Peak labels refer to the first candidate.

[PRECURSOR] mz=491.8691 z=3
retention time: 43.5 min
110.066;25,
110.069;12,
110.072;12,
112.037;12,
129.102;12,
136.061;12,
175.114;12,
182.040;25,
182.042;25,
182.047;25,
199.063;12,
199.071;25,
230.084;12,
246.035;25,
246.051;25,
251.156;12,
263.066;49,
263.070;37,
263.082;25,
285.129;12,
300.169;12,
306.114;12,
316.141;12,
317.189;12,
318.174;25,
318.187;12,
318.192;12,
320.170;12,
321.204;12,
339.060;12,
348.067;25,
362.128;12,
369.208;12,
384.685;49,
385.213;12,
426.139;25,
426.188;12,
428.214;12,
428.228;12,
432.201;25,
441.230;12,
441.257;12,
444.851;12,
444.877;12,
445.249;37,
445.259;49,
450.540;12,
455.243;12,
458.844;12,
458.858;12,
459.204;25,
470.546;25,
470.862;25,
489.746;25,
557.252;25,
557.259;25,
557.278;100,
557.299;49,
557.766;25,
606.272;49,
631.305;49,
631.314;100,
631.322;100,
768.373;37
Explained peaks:
y3 317.189
y4 445.249
y6 631.314
y7 768.373
y7^2 384.685
y8^2 441.230
y10^2 606.272
b2 263.070
b3 426.139
y3-NH3 300.169
y4-NH3 428.228
y5-NH3 557.259
y10-H3PO4^2 557.278
b2-CH4SO 199.071
precursor-H3PO4^3 459.204
immonium H 110.072
Rank 1: DM(ox)YS(ph)IHGEQAAR
Probability correct: 65%
Could also be: DM(ox)Y(ph)SIHGEQAAR (confidence 35%)
Neutral mass: 1472.585 Da

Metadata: Origin (species): Chlamydomonas reinhardtii. Cleaved with trypsin. Instrument: TripleTOF 5600.